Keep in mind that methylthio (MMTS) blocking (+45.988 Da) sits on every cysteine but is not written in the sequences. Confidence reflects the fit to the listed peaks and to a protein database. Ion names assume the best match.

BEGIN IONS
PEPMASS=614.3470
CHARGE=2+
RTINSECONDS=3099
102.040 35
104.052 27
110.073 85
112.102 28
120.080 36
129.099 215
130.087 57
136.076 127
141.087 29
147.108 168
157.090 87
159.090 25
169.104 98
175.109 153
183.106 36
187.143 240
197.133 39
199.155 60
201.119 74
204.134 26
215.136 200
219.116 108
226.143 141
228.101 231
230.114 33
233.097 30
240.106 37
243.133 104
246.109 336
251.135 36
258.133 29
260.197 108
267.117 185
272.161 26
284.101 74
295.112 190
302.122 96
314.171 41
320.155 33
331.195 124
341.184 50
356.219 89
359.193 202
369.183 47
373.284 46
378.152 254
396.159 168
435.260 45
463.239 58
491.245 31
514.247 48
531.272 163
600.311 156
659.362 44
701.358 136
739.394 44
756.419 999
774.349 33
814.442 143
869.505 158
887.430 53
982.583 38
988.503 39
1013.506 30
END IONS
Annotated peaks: 104.052 [imm M], 228.101 [b3-18], 246.109 [b3], 272.161 [int(SAL)], 331.195 [a4], 341.184 [b4-18], 359.193 [b4], 435.260 [y7^2], 514.247 [y4-17], 531.272 [y4], 659.362 [y5], 739.394 [y6-17], 756.419 [y6], 869.505 [y7], 982.583 [y8]
Possible identities:
1. SSALLPKPQMR, secure, 99%
Modified residues: none
Elemental formula: C53H94N16O15S
Calculated mass: 1226.6805 Da
Precursor mass error: -0.9 ppm
Explained intensity: 37%
Source protein: Cytochrome c oxidase subunit 6C (COX6C, A0A8V0YCL9)
Precursor neutral mass: 1226.679 Da
Stretches of unproven order: S1-A3, P8-R11

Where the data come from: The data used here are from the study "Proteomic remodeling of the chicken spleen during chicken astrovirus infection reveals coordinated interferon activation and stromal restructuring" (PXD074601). Species sampled: Gallus gallus. Experimental condition: strain: specific-pathogen-free White Leghorn; material: spleen; time: 4 days post-infection. Proteins were digested with trypsin. Instrument = Q Exactive.